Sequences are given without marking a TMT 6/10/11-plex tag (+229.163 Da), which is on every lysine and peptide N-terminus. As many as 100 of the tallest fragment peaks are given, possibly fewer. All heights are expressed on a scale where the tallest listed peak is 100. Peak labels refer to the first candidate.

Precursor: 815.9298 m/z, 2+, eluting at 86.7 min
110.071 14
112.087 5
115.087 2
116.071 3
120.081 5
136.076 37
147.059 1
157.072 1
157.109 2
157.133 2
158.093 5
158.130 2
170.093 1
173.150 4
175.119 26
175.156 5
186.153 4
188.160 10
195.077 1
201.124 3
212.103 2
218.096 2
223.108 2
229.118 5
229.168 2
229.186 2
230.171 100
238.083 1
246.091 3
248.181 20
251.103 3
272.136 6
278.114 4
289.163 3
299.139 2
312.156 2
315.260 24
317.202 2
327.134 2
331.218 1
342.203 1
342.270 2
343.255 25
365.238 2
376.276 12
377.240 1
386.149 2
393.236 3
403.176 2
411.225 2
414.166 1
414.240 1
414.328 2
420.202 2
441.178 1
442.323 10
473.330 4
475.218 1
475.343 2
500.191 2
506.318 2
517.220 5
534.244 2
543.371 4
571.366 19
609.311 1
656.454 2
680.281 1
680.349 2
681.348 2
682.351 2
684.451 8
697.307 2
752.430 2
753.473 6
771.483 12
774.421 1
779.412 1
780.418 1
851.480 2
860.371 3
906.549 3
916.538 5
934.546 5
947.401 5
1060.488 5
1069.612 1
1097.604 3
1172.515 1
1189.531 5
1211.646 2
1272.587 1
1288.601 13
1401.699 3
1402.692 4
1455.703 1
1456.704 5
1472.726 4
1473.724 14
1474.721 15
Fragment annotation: y1 +R = 175.119; y2 +N = 289.163; y3 +M = 420.202; y4 +N = 534.244; y5 +Y = 697.307; y6 +Y = 860.371; y7 +S = 947.401; y8 +I = 1060.488; y9 +E = 1189.531; y10 +V = 1288.601; b1 +I = 343.255; b2 +V = 442.323; b3 +E = 571.366; b4 +I = 684.451; b5 +S = 771.483; b6 +Y = 934.546; b7 +Y = 1097.604; b8 +N = 1211.646; y1-H2O = 157.109; y1-NH3 = 158.093; y2-NH3 = 272.136; y3-NH3 = 403.176; y4-NH3 = 517.220; y5-NH3 = 680.281; y9-NH3 = 1172.515; b5-H2O = 753.473; b6-H2O = 916.538; a1 = 315.260; a2 = 414.328; a3 = 543.371; a4 = 656.454; a6 = 906.549; a7 = 1069.612; IS internal = 201.124; NM-CO internal = 218.096; SY-CO internal = 223.108; VE internal = 229.118; NM internal = 246.091; SY internal = 251.103; YN internal = 278.114; YY-CO internal = 299.139; YY internal = 327.134; VEI internal = 342.203; SYY internal = 414.166; YYN internal = 441.178; imm R-NH3 = 112.087; imm Y = 136.076; intact tag = 230.171
Proposed peptide: IVEISYYNMNR 0.99
Mods: only the fixed ones
Theoretical neutral mass: 1629.8388 Da
Matched intensity: 68%
Backbone bonds with an ion: 10 of 10
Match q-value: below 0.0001
Protein's organism: Homo sapiens
Order not shown by the fragments: none

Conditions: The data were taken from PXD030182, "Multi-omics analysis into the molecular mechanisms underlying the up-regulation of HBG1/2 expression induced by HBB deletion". Sample organism: Homo sapiens. Conditions of this sample: strain: HUDEP2; material: cells; mixed conditions: wild type and HBB knockout. The sample was digested using trypsin. Acquisition: HCD on LTQ Orbitrap.